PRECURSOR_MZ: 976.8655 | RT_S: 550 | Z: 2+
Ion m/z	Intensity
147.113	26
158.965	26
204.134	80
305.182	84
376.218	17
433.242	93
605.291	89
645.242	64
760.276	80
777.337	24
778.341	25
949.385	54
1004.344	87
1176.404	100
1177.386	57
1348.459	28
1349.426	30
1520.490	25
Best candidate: ERDEDDEDGDGDGDGATGK
Confidence: 99%
Molecular formula: C72H109N23O41
Theoretical neutral mass: 1951.7151 Da
Matched intensity: 83%
Bonds covered: 10 of 18
From protein: Methionine aminopeptidase 2 (METAP2, P50579)
Residues: 80-98
Species: Homo sapiens
Observed mass: 1951.716 Da
Order not fixed by the main ion series: E1-D5, E7-D8, G9-D10, G11-D12, G13-D14
Peak identities: 147.113 = y1; 204.134 = y2; 305.182 = y3; 376.218 = y4; 433.242 = y5; 605.291 = y7; 645.242 = b5; 760.276 = b6; 777.337 = y9; 949.385 = y11; 1004.344 = b8; 1176.404 = b10; 1520.490 = b14

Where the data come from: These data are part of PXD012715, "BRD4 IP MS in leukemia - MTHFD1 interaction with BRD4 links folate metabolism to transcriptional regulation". Sample from Homo sapiens. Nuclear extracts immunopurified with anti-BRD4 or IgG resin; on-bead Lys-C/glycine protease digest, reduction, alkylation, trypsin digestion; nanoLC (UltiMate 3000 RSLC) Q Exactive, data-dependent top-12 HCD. Sample conditions: material: nuclear extract of leukemia cells; extract: BRD4 immunopurification, on-bead digest. Proteolysis was carried out with trypsin. MS instrument: Q Exactive | fragmentation: HCD.